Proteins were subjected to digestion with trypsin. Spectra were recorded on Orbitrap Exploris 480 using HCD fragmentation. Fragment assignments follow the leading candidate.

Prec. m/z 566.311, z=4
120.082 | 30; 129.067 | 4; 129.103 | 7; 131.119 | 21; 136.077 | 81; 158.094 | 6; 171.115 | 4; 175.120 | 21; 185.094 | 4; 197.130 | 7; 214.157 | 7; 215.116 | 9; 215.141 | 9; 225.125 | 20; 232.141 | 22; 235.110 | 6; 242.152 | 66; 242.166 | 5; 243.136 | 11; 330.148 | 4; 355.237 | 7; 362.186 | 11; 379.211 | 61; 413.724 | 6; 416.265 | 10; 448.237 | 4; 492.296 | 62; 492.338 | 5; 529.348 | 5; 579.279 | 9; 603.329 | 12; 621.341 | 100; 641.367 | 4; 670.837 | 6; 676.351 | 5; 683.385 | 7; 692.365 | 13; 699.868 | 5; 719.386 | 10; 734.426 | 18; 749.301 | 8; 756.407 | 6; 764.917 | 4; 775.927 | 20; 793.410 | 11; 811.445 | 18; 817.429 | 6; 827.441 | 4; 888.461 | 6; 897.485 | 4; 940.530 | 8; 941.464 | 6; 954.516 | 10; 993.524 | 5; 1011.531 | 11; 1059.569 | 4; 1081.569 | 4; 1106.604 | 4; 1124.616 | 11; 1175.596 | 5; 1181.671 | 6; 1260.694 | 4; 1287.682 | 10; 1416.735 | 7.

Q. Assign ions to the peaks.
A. 120.082 is imm. F; 136.077 is imm. Y; 158.094 is y1-NH3; 171.115 is internal-IG; 175.120 is y1; 185.094 is internal-PS; 214.157 is a2; 215.116 is y2-NH3; 215.141 is internal-IE-CO; 225.125 is b2-NH3; 232.141 is y2; 242.152 is b2; 243.136 is internal-IE; 355.237 is b3; 362.186 is y3-NH3; 379.211 is y3; 492.296 is y4; 603.329 is y5-H2O; 621.341 is y5; 641.367 is b6; 683.385 is b13²⁺; 719.386 is y12²⁺; 734.426 is y6; 756.407 is b14-NH3²⁺; 764.917 is b14²⁺; 775.927 is y13²⁺; 811.445 is y14²⁺; 897.485 is y7; 1081.569 is y9; 1181.671 is b11

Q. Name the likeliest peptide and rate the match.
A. IQIGTQAIERAPSYIEIFGR, probability 0.99

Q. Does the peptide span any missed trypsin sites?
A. Yes, 1: after R10.